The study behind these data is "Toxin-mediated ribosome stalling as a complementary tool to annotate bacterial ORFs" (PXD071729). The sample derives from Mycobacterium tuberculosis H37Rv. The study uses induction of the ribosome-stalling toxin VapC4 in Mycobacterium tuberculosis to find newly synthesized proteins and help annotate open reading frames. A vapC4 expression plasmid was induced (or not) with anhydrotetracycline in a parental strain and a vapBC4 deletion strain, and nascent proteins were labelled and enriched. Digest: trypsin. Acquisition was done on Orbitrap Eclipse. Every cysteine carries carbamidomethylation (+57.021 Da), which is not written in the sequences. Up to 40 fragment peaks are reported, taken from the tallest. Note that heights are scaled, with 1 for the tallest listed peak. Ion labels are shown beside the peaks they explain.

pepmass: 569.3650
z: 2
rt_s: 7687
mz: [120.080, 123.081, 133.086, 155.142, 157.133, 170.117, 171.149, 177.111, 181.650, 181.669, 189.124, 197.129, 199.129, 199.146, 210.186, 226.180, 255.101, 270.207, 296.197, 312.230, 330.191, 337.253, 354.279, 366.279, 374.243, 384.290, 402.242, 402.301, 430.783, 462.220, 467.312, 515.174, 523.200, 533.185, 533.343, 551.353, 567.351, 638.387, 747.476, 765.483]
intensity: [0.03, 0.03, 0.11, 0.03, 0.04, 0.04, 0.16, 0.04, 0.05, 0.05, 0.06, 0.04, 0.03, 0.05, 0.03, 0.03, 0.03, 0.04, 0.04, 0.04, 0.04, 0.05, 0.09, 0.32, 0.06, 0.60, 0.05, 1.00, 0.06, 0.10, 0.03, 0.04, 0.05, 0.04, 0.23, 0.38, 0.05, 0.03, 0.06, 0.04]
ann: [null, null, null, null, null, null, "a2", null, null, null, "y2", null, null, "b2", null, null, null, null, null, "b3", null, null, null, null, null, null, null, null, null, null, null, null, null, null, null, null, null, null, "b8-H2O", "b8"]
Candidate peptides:
* VVIAPVVSLAVA: 90%
PTMs: none
Protein match: Transcriptional regulator ClgR (clgR, P9WMH7)
Location: 101-112
Organism: Mycobacterium tuberculosis
Order not fixed by the main ion series: A4-S8, L9-A10, V11-A12